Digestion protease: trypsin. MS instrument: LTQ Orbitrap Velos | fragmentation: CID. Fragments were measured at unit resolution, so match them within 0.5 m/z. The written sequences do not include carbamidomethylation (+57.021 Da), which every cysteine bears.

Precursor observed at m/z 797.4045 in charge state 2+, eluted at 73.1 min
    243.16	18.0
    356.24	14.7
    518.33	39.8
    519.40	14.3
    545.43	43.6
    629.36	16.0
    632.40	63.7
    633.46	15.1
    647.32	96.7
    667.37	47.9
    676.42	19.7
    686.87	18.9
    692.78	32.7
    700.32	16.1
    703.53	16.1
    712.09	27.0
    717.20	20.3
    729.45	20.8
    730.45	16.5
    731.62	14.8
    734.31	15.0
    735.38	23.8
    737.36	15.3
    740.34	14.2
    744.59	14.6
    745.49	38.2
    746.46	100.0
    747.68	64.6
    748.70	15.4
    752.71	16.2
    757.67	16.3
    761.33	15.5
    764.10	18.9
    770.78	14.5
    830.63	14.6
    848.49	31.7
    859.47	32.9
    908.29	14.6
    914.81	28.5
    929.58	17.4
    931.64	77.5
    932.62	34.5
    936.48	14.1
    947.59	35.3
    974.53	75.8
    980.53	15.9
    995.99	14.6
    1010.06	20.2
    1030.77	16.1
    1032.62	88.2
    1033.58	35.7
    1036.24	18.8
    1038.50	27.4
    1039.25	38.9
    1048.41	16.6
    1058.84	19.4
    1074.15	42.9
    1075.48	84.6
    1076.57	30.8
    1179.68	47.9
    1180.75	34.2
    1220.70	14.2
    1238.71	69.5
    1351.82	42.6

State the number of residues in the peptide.
Residue count: 13.

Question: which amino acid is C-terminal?
That is lysine (K).

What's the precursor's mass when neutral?
Neutral mass: 1592.794 Da; formula: (m/z − 1.00728) × 2.

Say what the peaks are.
b2: 243.16
b3: 356.24
y4: 518.33
y5-H2O: 629.36
y5: 647.32
y11++: 676.42
b6: 735.38
y6: 746.46
b7: 848.49
y7: 859.47
b8-H2O: 929.58
b8: 947.59
y8: 974.53
y9: 1075.48
y10: 1238.71
y11: 1351.82

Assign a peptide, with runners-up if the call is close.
{"IEIYTDLVENQEK": "near certain"}

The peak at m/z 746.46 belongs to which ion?
mz=746.46; ion=y6; description=the last 6 residues (VENQEK), charge 1+